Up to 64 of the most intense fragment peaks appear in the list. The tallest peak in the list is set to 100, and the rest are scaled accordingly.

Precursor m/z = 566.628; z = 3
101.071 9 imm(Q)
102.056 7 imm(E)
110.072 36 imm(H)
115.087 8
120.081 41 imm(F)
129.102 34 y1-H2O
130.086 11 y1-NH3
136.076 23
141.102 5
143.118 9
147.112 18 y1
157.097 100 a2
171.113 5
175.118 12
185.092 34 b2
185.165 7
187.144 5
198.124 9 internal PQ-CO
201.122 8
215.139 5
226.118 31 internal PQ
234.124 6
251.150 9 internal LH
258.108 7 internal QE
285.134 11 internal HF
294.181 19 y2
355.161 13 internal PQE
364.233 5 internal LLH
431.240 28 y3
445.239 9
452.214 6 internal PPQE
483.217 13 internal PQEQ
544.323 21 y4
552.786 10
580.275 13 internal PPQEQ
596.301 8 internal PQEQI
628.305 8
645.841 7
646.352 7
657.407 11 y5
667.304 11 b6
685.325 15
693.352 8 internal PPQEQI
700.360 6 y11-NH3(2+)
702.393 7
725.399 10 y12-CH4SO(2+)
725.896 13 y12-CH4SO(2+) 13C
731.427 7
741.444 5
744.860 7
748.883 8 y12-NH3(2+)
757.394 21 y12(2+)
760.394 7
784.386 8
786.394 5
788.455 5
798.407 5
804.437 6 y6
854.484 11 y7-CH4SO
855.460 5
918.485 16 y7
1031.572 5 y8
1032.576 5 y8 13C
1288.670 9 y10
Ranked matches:
* SPPQEQINM[+15.9949]LLHFK - high
PTMs: oxidation on M9
Source protein: Ryanodine receptor 1 (Ryr1, E9PZQ0)
Protein positions: 2001-2014
Organism: Mus musculus
Precursor neutral mass: 1696.862 Da

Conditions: The analysed material came from Mus musculus. The sample: genotype: wild type; material: skeletal muscle; extract: integral membrane fraction (carbonate-extracted); time: adult. Proteolysis was carried out with trypsin.